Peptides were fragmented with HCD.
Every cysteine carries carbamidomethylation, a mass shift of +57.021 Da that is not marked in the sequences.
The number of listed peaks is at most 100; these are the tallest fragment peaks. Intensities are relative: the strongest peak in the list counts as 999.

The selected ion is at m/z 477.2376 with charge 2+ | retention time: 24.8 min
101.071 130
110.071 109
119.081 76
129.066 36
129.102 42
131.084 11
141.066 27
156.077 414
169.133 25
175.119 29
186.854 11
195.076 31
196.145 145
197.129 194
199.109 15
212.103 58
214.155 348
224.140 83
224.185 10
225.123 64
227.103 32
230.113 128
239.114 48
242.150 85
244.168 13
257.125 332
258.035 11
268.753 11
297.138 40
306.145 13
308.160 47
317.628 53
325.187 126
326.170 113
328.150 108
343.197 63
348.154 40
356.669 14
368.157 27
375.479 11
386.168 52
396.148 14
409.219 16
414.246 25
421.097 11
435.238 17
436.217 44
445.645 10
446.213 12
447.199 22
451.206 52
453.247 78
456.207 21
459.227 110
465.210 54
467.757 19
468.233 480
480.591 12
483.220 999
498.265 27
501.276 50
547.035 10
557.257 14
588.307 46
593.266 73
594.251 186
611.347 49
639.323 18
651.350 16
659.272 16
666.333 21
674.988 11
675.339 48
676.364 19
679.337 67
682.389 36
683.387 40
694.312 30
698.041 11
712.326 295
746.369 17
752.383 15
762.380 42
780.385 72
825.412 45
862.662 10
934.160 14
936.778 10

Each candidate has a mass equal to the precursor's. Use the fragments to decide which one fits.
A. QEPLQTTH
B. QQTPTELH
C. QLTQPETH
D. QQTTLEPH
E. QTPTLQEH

C; QLTQPETH.

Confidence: very strong
Fragment ions:
483.22 → y4+
468.23 → precursor-H2O++
156.08 → y1+
214.16 → a2+
257.13 → y2+
712.33 → y6+
594.25 → y5-NH3+
101.07 → a1+
230.11 → TQ internal
325.19 → b3-H2O+
326.17 → b3-NH3+
110.07 → imm. H
328.15 → PET internal
242.15 → b2+
224.14 → b2-H2O+
453.25 → b4-H2O+
593.27 → y5-H2O+
780.39 → b7-H2O+
679.34 → b6-H2O+
225.12 → b2-NH3+
343.20 → b3+
212.10 → TQ-H2O internal
465.21 → y4-H2O+
386.17 → y3+
239.11 → y2-H2O+
825.41 → y7+
297.14 → y5-H2O++
348.15 → y6-NH3++
227.10 → PE internal
694.31 → y6-H2O+
368.16 → y3-H2O+
456.21 → TQPE internal
199.11 → PE-CO internal
356.67 → y6++
306.15 → y5++